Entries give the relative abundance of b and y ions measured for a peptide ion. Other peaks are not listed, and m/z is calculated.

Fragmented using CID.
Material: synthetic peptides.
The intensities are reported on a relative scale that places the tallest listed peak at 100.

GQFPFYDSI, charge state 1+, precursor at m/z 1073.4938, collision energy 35
333.16 1 b3
334.16 1 y3
430.21 1 b4
497.22 2 y4
577.28 5 b5
644.29 1 y5
740.34 21 b6
741.35 100 y6
855.37 16 b7
888.41 49 y7
942.40 18 b8
1016.47 1 y8

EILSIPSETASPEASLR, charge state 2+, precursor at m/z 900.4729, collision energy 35
288.20 1 y2
356.22 2 b3
375.24 1 y3
443.25 3 b4
446.27 1 y4
466.25 1 y9++
556.33 6 b5
574.28 1 y11++
575.31 1 y5
622.81 5 y12++
653.39 1 b6
672.37 10 y6
679.35 2 y13++
722.87 1 y14++
740.42 1 b7
759.40 6 y7
779.41 6 y15++
830.44 3 y8
835.95 1 y16++
869.46 1 b8
931.48 4 y9
970.51 1 b9
1041.55 1 b10
1060.53 1 y10
1128.58 2 b11
1147.56 1 y11
1225.63 1 b12
1244.61 100 y12
1354.67 1 b13
1357.70 2 y13
1425.71 1 b14
1444.73 3 y14
1512.74 1 b15
1557.81 1 y15
1625.83 1 b16

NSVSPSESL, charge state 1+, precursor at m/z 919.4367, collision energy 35
301.15 1 b3
348.18 1 y3
388.18 2 b4
435.21 1 y4
485.24 1 b5
532.26 100 y5
572.27 2 b6
619.29 67 y6
701.31 16 b7
718.36 9 y7
788.34 14 b8
805.39 3 y8

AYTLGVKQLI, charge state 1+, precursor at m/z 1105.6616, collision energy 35
336.16 2 b3
373.24 1 y3
449.24 1 b4
501.34 22 y4
506.26 4 b5
600.41 4 y5
605.33 23 b6
657.43 13 y6
733.42 10 b7
770.51 9 y7
861.48 68 b8
871.56 13 y8
974.57 100 b9
1034.62 1 y9

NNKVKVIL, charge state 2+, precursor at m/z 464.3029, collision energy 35
132.10 2 y1
229.09 18 b2
245.19 24 y2
286.21 1 y5++
292.68 1 b5++
342.21 11 b6++
344.25 3 y3
350.26 6 y6++
357.19 10 b3
398.76 100 b7++
456.26 64 b4
472.35 12 y4
571.42 40 y5
584.35 12 b5
683.42 30 b6
699.51 28 y6
796.50 14 b7
813.56 1 y7